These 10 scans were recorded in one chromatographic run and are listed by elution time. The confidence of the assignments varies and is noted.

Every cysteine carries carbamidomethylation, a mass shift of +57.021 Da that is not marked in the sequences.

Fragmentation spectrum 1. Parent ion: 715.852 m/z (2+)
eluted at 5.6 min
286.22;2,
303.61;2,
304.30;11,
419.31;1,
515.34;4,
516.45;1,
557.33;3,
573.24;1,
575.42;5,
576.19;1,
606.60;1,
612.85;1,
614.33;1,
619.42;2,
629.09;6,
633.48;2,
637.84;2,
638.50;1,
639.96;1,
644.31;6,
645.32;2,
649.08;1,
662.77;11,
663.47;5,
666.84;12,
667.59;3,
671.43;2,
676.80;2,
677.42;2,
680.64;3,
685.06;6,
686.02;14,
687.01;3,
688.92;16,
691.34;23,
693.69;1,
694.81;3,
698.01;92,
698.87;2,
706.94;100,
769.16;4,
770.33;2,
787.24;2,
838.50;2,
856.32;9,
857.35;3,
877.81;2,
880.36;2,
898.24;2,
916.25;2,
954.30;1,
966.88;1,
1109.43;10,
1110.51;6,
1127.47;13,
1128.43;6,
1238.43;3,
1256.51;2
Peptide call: KRTEEPDRDER
Confidence in the match: high
Calculated monoisotopic mass: 1429.6910 Da
Residues the ladder does not order: K1-E4, P6-D7, R8-D9
Peak assignments: 304.30 [y(2)], 515.34 [b(4)], 516.45 [b(4) M+1], 557.33 [y(4)-H2O], 575.42 [y(4)], 644.31 [b(5)], 645.32 [b(5) M+1], 706.94 [p-H2O++], 787.24 [y(6)], 856.32 [b(7)], 857.35 [b(7) M+1], 916.25 [y(7)], 1109.43 [b(9)-H2O], 1127.47 [b(9)], 1256.51 [b(10)]

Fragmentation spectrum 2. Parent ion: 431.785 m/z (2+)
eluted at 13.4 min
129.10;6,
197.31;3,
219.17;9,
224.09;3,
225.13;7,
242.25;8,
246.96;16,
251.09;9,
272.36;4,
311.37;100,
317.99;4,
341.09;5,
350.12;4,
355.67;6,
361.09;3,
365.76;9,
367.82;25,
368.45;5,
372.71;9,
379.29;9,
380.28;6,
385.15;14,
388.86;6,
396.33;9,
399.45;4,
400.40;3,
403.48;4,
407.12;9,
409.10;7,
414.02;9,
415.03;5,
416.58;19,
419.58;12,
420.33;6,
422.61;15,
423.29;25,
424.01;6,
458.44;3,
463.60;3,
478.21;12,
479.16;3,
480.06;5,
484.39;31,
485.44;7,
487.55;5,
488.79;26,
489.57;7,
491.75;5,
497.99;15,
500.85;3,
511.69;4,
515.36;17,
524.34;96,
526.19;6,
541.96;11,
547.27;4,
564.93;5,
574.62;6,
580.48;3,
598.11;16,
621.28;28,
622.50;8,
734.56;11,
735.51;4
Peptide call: KLHVIPR
Confidence in the match: medium
Peak assignments: 224.09 [b(2)-H2O], 225.13 [b(2)-NH3], 242.25 [b(2)], 311.37 [y(5)++], 361.09 [b(3)-H2O], 367.82 [y(6)++], 379.29 [b(3)], 385.15 [y(3)], 422.61 [p-H2O++], 478.21 [b(4)], 479.16 [b(4) M+1], 484.39 [y(4)], 485.44 [y(4) M+1], 621.28 [y(5)], 734.56 [y(6)], 735.51 [y(6) M+1]

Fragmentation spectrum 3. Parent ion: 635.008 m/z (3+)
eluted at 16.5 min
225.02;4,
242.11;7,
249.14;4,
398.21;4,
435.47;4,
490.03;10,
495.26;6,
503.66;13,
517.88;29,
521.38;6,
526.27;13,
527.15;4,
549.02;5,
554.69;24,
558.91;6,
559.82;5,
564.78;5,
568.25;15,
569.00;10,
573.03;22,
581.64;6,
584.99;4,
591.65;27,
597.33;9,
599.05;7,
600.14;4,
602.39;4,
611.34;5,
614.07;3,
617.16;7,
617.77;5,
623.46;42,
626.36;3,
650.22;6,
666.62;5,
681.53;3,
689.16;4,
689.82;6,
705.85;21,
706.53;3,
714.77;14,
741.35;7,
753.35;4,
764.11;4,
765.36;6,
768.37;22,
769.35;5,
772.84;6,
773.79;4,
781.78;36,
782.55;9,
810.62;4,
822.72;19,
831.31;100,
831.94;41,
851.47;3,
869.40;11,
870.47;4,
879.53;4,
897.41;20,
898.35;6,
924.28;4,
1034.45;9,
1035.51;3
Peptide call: unassigned

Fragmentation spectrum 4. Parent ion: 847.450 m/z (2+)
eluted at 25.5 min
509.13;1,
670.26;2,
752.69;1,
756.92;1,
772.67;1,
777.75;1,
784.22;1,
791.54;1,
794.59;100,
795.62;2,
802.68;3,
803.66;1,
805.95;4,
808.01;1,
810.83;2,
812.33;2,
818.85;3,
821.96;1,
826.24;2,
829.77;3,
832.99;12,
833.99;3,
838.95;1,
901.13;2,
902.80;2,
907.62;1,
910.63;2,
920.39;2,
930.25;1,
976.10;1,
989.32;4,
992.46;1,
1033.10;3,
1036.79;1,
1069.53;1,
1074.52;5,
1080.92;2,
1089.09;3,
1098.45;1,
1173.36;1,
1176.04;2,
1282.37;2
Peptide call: unknown

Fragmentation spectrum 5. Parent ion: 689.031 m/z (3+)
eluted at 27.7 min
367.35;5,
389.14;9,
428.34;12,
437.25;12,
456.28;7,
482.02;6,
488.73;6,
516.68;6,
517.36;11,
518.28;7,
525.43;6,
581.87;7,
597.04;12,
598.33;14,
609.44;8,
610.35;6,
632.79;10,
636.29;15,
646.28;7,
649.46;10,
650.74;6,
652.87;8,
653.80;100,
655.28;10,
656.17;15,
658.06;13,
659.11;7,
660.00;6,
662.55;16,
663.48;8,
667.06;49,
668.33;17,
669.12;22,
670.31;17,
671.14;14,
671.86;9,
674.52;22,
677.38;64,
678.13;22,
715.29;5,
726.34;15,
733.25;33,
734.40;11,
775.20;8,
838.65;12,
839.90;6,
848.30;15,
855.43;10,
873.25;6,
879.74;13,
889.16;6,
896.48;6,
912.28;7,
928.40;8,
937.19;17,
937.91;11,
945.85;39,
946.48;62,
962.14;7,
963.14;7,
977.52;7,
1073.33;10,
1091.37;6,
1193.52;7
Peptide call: TRLLNKFTENDSEKVDR
Confidence in the match: high
Calculated monoisotopic mass: 2064.0600 Da
Residues the ladder does not order: T1-N5, E9-N10, V15-D16
Peak assignments: 367.35 [y(6)++], 389.14 [y(3)], 437.25 [b(7)++], 456.28 [a(4)], 517.36 [y(4)], 597.04 [y(10)++], 598.33 [b(5)], 609.44 [b(10)++], 646.28 [y(5)], 667.06 [b(11)++], 715.29 [y(6)-H2O], 726.34 [b(6)], 733.25 [y(6)], 848.30 [y(7)], 855.43 [b(7)-H2O], 873.25 [b(7)], 946.48 [b(16)++], 1091.37 [y(9)]

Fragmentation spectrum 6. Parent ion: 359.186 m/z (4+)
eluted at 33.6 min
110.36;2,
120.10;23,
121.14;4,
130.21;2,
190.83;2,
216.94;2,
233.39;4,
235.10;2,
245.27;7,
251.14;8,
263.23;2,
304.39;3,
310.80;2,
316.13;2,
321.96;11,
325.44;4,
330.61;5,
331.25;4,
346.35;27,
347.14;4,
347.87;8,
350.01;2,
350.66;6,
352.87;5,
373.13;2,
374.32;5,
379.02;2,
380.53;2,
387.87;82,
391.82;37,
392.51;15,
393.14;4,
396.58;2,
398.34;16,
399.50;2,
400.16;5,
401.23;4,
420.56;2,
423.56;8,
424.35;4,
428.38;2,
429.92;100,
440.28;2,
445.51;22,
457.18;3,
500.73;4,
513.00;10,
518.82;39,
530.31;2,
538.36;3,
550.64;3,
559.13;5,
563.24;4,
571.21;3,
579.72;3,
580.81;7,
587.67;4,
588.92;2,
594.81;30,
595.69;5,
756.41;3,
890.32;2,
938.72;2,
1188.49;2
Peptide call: unknown

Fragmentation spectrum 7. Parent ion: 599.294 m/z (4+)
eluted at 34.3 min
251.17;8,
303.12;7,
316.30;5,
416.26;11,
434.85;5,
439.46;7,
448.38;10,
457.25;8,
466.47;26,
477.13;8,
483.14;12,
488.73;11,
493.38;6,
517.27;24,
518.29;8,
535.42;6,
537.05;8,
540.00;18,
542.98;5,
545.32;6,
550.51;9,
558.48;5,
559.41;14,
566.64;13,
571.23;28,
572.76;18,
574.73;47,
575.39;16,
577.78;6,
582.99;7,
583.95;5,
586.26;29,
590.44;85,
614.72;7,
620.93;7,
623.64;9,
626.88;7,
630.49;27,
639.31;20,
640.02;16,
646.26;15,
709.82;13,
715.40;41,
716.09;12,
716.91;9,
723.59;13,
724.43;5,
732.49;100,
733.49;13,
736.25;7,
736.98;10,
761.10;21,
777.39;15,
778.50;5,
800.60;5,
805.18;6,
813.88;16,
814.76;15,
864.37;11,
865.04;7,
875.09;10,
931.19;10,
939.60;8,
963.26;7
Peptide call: IHKNSSTYWEGKADMETLQR
Confidence in the match: high
Calculated monoisotopic mass: 2393.1434 Da
Residues the ladder does not order: I1-H2, K3-N4, G11-D14, Q19-R20
Peak assignments: 251.17 [b(2)], 303.12 [y(2)], 416.26 [y(3)], 466.47 [b(8)++], 488.73 [y(12)+++], 493.38 [b(4)], 517.27 [y(4)], 518.29 [y(4) M+1], 559.41 [b(9)++], 574.73 [y(10)++], 623.64 [b(10)++], 639.31 [y(11)++ or a(6)], 646.26 [y(5)], 715.40 [y(18)+++], 732.49 [y(12)++], 777.39 [y(6)], 778.50 [y(6) M+1], 813.88 [y(13)++], 864.37 [y(14)++], 875.09 [b(15)++], 939.60 [b(16)++]

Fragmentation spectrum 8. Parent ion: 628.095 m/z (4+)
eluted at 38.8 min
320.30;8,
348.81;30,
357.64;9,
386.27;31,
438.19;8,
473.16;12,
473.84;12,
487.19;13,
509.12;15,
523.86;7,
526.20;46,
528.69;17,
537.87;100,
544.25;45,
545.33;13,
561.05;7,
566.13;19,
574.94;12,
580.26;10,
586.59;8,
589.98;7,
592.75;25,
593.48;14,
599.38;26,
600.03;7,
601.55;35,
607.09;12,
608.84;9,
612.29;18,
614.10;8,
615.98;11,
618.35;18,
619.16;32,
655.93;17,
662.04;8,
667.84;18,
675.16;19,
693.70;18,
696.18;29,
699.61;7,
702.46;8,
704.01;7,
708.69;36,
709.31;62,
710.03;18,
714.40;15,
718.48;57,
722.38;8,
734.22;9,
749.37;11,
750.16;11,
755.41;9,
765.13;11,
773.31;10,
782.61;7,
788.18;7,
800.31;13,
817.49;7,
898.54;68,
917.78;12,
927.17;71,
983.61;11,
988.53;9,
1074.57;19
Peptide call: KGPLIAPGPDGAPAKGDGPVGLGTPGGR
Confidence in the match: fairly high
Calculated monoisotopic mass: 2508.3449 Da
Residues the ladder does not order: K1-I5, P7-D10, G11-A12, P13-G18, P19-V20, P25-R28
Peak assignments: 357.64 [y(8)++], 386.27 [y(4)], 487.19 [y(5)], 537.87 [b(12)++], 544.25 [y(6)], 545.33 [y(6) M+1], 580.26 [b(6)], 667.84 [y(23)+++], 708.69 [b(24)+++], 714.40 [y(8)], 718.48 [y(16)++], 782.61 [y(18)++], 800.31 [b(18)++], 898.54 [b(20)++], 927.17 [b(21)++], 983.61 [b(22)++], 1074.57 [b(12)]

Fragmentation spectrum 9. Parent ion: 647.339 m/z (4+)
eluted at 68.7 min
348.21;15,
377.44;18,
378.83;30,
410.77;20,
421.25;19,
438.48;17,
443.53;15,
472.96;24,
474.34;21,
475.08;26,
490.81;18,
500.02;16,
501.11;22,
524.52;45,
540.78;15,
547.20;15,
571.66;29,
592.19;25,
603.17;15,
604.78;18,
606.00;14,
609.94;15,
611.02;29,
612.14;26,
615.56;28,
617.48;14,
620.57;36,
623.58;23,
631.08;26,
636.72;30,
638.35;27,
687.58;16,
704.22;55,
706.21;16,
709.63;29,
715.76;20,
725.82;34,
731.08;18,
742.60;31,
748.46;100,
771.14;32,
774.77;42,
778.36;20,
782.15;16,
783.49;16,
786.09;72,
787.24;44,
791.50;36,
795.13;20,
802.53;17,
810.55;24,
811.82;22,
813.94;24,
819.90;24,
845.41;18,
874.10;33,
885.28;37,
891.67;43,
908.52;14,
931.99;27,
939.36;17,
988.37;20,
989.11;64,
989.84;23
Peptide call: no reliable match

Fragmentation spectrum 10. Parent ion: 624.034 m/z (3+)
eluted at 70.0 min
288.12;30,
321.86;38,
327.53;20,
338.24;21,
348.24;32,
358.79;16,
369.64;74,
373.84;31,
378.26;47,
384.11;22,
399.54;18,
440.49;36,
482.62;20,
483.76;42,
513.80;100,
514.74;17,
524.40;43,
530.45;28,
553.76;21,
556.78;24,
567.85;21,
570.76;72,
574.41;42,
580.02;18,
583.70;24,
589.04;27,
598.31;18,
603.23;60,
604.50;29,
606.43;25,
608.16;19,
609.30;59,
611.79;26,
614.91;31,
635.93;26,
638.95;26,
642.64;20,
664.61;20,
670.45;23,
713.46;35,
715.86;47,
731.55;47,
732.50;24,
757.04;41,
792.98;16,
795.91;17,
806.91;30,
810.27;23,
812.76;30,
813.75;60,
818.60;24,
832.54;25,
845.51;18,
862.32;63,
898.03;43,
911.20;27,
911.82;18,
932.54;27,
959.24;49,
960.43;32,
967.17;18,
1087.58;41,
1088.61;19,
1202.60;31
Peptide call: RKTGNILQDLQPFLVK
Confidence in the match: fairly high
Calculated monoisotopic mass: 1869.0836 Da
Residues the ladder does not order: R1-I6, Q8-D9, P12-L14
Peak assignments: 513.80 [b(9)++], 570.76 [b(10)++], 603.23 [y(5)], 670.45 [b(6)], 731.55 [y(6)], 732.50 [y(6) M+1], 812.76 [b(14)++], 862.32 [b(15)++], 1087.58 [y(9)], 1088.61 [y(9) M+1]

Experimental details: The sample was sourced from Homo sapiens. The sample: material: cultured cells; health: colorectal cancer; mixed cell lines: SW480 (non-metastatic) and SW620 (metastatic). For digestion, trypsin was used. Source instrument: LTQ Orbitrap Velos. Fragment masses are of low resolution, good to about 0.5 m/z.